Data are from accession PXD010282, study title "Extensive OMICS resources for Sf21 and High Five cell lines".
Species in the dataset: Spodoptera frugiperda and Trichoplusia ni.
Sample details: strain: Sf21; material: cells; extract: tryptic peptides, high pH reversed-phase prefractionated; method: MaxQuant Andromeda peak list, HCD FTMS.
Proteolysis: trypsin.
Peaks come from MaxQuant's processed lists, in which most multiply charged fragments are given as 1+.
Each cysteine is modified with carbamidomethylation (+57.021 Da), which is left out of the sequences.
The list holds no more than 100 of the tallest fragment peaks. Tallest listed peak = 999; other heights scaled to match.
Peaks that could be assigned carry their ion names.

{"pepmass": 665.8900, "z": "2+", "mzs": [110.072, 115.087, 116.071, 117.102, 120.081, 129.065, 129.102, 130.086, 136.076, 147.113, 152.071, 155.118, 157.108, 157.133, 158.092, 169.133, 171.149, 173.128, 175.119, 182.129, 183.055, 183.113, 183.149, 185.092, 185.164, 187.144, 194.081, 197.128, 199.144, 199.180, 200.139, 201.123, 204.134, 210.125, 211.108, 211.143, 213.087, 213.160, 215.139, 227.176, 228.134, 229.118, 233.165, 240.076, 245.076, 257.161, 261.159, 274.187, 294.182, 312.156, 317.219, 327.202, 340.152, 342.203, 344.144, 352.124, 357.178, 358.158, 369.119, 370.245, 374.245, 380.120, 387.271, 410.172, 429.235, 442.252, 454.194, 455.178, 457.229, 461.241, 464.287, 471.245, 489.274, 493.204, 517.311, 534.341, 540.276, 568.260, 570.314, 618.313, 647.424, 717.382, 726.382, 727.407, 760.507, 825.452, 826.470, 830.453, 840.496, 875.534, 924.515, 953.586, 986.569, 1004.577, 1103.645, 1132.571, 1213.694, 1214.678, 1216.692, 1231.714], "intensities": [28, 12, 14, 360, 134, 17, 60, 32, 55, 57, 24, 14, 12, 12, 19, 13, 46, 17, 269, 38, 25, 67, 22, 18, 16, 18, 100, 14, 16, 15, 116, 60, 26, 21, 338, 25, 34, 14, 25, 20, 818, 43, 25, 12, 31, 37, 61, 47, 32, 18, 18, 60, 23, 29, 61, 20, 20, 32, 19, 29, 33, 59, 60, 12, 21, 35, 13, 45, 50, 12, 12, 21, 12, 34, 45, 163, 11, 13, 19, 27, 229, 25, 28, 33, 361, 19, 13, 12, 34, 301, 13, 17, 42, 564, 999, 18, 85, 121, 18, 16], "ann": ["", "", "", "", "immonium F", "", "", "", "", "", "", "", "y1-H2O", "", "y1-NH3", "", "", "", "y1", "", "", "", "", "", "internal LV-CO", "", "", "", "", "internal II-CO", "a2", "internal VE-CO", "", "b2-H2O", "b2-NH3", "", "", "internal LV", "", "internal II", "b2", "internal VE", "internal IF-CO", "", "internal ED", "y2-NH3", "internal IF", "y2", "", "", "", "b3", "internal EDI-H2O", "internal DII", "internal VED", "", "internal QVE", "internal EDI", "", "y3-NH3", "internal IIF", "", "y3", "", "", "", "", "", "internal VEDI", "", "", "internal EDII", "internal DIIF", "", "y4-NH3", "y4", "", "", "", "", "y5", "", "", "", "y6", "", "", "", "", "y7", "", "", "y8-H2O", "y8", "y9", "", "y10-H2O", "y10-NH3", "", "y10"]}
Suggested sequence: VQVEDIIFLVR
Chance of being right: 99%
Calculated monoisotopic mass: 1329.7656 Da
Explained intensity: 75%
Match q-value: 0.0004
Neutral mass: 1329.765 Da